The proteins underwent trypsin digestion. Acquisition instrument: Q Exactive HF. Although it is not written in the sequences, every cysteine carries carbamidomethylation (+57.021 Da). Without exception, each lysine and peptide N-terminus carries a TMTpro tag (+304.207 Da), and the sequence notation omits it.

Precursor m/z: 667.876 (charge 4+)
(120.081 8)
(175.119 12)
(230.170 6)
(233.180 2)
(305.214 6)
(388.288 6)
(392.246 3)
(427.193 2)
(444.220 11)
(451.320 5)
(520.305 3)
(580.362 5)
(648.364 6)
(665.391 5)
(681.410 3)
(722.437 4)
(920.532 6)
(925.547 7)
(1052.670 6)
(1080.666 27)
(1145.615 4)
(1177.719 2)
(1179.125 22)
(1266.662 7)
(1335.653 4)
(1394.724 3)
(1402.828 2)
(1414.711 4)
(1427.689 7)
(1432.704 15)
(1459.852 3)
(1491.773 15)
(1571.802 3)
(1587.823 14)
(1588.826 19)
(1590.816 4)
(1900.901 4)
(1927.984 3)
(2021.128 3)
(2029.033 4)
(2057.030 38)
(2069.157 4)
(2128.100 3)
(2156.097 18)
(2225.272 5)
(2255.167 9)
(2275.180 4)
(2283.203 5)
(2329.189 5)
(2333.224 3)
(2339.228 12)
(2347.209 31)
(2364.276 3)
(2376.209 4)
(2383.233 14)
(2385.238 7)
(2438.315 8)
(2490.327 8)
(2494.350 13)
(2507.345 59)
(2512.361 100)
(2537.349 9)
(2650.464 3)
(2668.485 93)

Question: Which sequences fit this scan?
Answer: SQQKPPQGMAMKPGDR [99%]

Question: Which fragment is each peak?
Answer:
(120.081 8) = ?
(175.119 12) = y1
(230.170 6) = ?
(233.180 2) = ?
(305.214 6) = cleaved tag
(388.288 6) = ?
(392.246 3) = b1
(427.193 2) = y4-NH3
(444.220 11) = y4
(451.320 5) = ?
(520.305 3) = b2
(580.362 5) = b5-H2O 2+
(648.364 6) = b3
(665.391 5) = ?
(681.410 3) = ?
(722.437 4) = ?
(920.532 6) = ?
(925.547 7) = ?
(1052.670 6) = a4
(1080.666 27) = b4
(1145.615 4) = ?
(1177.719 2) = b5
(1179.125 22) = ?
(1266.662 7) = y9
(1335.653 4) = ?
(1394.724 3) = y10
(1402.828 2) = b7
(1414.711 4) = ?
(1427.689 7) = ?
(1432.704 15) = ?
(1459.852 3) = b8
(1491.773 15) = y11
(1571.802 3) = y12-NH3
(1587.823 14) = ?
(1588.826 19) = y12
(1590.816 4) = ?
(1900.901 4) = ?
(1927.984 3) = ?
(2021.128 3) = y13
(2029.033 4) = ?
(2057.030 38) = ?
(2069.157 4) = ?
(2128.100 3) = ?
(2156.097 18) = ?
(2225.272 5) = b12
(2255.167 9) = ?
(2275.180 4) = ?
(2283.203 5) = ?
(2329.189 5) = ?
(2333.224 3) = ?
(2339.228 12) = ?
(2347.209 31) = ?
(2364.276 3) = ?
(2376.209 4) = ?
(2383.233 14) = ?
(2385.238 7) = ?
(2438.315 8) = ?
(2490.327 8) = ?
(2494.350 13) = ?
(2507.345 59) = ?
(2512.361 100) = ?
(2537.349 9) = ?
(2650.464 3) = ?
(2668.485 93) = p

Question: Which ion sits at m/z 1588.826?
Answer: m/z 1588.826: y12, the last 12 residues (PPQGMAMKPGDR), charge 1+.

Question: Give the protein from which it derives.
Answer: Phosphoacetylglucosamine mutase (Pgm3, A6I1U8), residues 256 to 271.

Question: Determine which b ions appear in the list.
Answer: b1, b2, b3, b4, b5, b7, b8 and b12.

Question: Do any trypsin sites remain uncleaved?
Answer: No missed sites.